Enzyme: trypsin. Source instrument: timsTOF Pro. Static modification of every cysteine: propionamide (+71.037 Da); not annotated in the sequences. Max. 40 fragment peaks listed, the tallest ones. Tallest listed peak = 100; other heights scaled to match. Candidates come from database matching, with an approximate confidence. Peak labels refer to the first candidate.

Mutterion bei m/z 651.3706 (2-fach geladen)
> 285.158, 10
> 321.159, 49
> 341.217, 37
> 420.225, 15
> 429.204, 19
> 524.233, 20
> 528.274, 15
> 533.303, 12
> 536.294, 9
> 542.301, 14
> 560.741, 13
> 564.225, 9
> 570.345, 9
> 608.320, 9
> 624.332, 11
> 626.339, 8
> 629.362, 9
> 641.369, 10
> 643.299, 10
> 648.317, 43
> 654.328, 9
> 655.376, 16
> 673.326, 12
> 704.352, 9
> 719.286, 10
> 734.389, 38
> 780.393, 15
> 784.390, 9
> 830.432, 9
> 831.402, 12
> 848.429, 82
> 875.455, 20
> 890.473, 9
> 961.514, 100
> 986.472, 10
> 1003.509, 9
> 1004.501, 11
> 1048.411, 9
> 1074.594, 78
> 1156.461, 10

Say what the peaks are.
m/z 321.159: y2
m/z 341.217: b3
m/z 420.225: y3
m/z 533.303: y4
m/z 655.376: b6
m/z 734.389: y6
m/z 831.402: y7-NH3
m/z 848.429: y7
m/z 961.514: y8
m/z 1074.594: y9

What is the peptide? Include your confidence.
NILINSNLVCK 99%

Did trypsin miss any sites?
No site was missed.

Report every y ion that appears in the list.
y2, y3, y4, y6, y7, y8 and y9.

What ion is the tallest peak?
The m/z 961.514 peak is y8, meaning the last 8 residues (INSNLVCK), charge 1+.